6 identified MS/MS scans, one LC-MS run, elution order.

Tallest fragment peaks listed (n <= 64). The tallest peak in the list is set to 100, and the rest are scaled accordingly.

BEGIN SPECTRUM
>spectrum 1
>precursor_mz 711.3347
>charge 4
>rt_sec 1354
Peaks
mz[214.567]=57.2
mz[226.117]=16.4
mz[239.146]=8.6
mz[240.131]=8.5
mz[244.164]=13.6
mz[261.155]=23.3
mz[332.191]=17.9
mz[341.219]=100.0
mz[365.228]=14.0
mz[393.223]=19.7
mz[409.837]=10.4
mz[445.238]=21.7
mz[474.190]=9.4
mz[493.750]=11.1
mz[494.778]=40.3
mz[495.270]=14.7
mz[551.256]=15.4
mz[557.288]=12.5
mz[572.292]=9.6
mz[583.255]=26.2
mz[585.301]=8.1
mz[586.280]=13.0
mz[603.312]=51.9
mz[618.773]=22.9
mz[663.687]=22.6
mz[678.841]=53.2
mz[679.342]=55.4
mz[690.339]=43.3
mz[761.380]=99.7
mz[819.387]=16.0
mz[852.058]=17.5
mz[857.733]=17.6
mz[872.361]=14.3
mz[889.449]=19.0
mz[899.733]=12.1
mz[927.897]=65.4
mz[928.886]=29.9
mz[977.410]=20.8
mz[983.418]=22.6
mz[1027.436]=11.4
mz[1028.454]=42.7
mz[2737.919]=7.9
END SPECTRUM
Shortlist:
* GSQNSSEHRPPASSTSEDVKASPSSANK: fairly high
Assignments: y2 261.155, y3 332.191, y6 603.312, y7 690.339, y8 761.380, y9++ 445.238, y10++ 494.778, y24+++ 819.387, b5 474.190, b9 983.418, b18++ 927.897, y6-H2O 585.301, y6-NH3 586.280

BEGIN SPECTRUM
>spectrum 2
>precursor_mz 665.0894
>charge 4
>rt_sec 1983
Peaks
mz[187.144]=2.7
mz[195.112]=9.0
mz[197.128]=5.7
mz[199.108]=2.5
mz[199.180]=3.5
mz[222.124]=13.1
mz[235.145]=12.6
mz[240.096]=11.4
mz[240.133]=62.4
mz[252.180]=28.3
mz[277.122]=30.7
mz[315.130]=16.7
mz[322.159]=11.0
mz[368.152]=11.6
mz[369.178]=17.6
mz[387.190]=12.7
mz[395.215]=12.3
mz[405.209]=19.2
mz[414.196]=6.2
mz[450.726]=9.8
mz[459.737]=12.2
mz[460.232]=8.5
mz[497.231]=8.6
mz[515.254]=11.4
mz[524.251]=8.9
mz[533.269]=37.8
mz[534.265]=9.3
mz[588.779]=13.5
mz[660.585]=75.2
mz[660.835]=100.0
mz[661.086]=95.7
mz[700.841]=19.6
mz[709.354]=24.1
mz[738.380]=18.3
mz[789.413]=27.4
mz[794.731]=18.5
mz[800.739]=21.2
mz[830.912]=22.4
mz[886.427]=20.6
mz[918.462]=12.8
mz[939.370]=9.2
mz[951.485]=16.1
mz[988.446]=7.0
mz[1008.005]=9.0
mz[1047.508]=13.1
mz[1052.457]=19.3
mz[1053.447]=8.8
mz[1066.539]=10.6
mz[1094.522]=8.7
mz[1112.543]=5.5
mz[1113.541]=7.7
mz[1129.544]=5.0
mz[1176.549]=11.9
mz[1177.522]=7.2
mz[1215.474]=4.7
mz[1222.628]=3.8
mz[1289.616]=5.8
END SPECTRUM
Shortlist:
* EKEQQLLQDKQIEEEKQQTER: high
Assignments: y3 405.209, y4 533.269, y6 789.413, y6++ 395.215, y7 918.462, y7++ 459.737, y8 1047.508, y8++ 524.251, y9 1176.549, y9++ 588.779, y10 1289.616, y11++ 709.354, y13++ 830.912, y15++ 951.485, y19+++ 800.739, b3 387.190, b4 515.254, b5++ 322.159, b9 1112.543, y7-H2O++ 450.726, y11-NH3++ 700.841, y14-NH3++ 886.427, b2-H2O 240.133, b3-H2O 369.178, b4-H2O 497.231, b6-H2O 738.380, b10-H2O 1222.628, precursor-H2O++++ 660.585, precursor-NH3++++ 660.835, precursor-NH3++++ iso1 661.086

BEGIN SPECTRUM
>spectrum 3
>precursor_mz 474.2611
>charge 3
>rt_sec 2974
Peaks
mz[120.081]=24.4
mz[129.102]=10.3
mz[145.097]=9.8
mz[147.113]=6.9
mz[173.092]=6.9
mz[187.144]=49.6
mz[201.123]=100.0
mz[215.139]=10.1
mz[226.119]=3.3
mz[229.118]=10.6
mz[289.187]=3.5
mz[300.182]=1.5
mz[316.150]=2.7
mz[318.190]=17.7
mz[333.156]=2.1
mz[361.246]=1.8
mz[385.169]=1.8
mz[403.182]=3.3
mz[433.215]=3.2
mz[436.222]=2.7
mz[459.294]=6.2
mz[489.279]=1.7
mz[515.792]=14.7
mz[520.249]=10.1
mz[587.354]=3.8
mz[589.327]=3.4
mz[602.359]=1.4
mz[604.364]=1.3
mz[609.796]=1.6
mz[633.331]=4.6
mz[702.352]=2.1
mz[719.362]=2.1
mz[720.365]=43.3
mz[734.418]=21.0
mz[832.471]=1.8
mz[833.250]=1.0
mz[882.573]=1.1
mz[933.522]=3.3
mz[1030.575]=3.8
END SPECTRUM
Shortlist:
* ATAFPTEVKDLTK: high
Assignments: y1 147.113, y3 361.246, y5 604.364, y7 832.471, y8 933.522, y9 1030.575, y9++ 515.792, y10++ 589.327, b2 173.092, y1-H2O 129.102, b3-H2O 226.119, a2 145.097, imm(F) 120.081

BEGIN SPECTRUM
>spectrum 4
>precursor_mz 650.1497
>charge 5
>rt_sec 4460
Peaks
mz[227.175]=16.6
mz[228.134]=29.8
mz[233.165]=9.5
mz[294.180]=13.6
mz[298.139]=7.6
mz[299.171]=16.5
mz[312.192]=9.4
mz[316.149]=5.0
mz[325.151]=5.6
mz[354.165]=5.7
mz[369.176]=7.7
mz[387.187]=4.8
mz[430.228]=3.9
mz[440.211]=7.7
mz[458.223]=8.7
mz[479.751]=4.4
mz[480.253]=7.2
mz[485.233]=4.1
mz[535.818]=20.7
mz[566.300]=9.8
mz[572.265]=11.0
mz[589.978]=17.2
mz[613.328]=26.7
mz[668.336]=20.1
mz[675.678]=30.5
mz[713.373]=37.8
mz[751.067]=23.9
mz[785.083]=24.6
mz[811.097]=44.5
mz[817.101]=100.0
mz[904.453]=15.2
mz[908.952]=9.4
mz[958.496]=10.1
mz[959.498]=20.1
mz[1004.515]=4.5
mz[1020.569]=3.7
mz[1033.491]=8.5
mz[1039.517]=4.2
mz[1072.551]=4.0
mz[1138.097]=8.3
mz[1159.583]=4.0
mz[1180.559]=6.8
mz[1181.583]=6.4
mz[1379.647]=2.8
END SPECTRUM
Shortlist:
* NLAADSLLPTLLEQAAPEDVDRRNEALRR: fairly high
Assignments: y8++ 535.818, y14+++ 566.300, y15+++ 589.978, y17+++ 675.678, y18+++ 713.373, y19+++ 751.067, y21+++ 817.101, b2 228.134, b3 299.171, b5 485.233, b6 572.265, internal-LL 227.175, internal-LPT-H2O 294.180, internal-APE 298.139, internal-LPT 312.192, internal-DSL 316.149, internal-AAPE 369.176, internal-ADSL 387.187

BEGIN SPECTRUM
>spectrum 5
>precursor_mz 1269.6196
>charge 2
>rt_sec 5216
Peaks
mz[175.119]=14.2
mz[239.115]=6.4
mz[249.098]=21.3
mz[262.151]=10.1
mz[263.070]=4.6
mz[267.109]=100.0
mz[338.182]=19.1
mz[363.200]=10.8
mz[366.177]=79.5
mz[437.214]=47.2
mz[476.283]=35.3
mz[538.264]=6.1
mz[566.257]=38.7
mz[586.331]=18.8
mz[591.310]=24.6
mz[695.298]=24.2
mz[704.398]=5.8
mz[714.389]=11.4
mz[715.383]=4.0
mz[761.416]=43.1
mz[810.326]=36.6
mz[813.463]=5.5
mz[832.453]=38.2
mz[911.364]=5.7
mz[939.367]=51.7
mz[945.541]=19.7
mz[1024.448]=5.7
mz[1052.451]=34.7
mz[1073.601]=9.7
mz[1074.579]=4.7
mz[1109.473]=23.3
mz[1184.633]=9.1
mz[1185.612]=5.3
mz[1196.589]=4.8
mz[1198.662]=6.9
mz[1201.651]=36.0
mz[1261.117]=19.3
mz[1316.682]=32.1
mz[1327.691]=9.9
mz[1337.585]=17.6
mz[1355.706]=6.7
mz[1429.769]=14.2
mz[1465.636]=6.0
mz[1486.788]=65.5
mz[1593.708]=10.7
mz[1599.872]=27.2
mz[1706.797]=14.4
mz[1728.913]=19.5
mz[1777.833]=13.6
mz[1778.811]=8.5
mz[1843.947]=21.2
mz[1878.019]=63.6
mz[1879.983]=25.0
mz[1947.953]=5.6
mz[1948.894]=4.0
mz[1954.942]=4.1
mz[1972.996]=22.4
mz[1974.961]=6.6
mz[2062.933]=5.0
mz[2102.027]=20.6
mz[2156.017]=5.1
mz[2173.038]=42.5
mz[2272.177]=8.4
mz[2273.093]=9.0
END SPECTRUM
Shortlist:
* [+42.0106]-SHVAEEDELGLDQQLAGLDLTSR: high
Assignments: y1 175.119, y2 262.151, y3 363.200, y4 476.283, y5 591.310, y6 704.398, y7 761.416, y8 832.453, y9 945.541, y10 1073.601, y11 1201.651, y12 1316.682, y13 1429.769, y13++ 715.383, y14 1486.788, y15 1599.872, y16 1728.913, y17 1843.947, y18 1972.996, y19 2102.027, y20 2173.038, b2 267.109, b3 366.177, b4 437.214, b5 566.257, b6 695.298, b7 810.326, b8 939.367, b9 1052.451, b10 1109.473, b12 1337.585, b13 1465.636, b14 1593.708, b15 1706.797, b16 1777.833, b18 1947.953, b19 2062.933, y11-NH3 1184.633, y20-NH3 2156.017, y22-NH3++ 1196.589, b2-H2O 249.098, a2 239.115, a3 338.182, a5 538.264, precursor-NH3++ 1261.117

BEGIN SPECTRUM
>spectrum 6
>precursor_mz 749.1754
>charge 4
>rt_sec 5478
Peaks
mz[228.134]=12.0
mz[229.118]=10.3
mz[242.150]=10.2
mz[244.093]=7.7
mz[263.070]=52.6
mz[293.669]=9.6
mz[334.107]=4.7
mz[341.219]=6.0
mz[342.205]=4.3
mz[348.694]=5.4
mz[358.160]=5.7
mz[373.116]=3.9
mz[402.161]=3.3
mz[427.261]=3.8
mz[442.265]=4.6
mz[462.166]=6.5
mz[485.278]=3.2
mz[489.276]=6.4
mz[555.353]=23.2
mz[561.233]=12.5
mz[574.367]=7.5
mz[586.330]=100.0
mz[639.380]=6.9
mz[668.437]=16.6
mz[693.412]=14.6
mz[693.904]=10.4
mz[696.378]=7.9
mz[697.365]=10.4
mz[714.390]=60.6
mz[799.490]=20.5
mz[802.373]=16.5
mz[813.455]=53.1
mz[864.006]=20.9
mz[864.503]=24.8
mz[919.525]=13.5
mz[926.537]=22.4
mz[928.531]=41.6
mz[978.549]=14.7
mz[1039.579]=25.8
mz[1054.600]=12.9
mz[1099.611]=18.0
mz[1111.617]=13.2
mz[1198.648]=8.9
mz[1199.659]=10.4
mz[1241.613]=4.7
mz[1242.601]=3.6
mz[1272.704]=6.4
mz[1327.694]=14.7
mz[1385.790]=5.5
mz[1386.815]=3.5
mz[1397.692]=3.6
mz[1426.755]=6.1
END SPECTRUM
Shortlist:
* KLEALLQGGEVEEVILQAEKELSLARK: fairly high
Assignments: y5 574.367, y11 1272.704, y12 1385.790, y12++ 693.412, y14++ 799.490, y15++ 864.006, y16++ 928.531, y19+++ 714.390, y20++ 1099.611, b4 442.265, b5 555.353, b6 668.437, b8++ 427.261, b10 1039.579, y16-H2O++ 919.525, internal-GGE 244.093, internal-EVI 342.205, internal-EVE 358.160, y15++ iso1 864.503

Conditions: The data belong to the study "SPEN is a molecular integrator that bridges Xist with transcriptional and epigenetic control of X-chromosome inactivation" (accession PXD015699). The biological source of the sample is Mus musculus. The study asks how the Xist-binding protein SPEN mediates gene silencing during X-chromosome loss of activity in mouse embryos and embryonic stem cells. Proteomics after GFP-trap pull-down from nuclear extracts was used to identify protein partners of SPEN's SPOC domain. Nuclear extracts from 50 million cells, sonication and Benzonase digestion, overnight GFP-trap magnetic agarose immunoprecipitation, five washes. Conditions of this sample: material: nuclear extract; extract: GFP-trap immunoprecipitate. The peptides result from digestion with trypsin. The peptide ions were fragmented by HCD; the mass spectrometer was Q Exactive HF-X.